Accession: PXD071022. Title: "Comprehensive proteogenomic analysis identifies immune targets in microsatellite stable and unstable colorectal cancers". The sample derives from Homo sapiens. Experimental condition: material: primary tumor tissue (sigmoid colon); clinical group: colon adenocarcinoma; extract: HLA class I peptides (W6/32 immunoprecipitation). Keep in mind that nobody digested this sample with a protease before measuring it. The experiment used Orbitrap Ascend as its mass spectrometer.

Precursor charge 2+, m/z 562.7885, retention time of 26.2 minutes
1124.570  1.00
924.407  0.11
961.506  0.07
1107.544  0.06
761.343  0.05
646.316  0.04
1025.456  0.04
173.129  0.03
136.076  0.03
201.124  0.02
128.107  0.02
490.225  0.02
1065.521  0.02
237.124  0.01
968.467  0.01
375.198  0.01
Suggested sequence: RELATSREY
Confidence: possible
Competing matches: none found
Precursor neutral mass: 1123.562 Da
Ion assignments: 136.076 Imm-Y | 968.467 y8 | 1124.570 precursor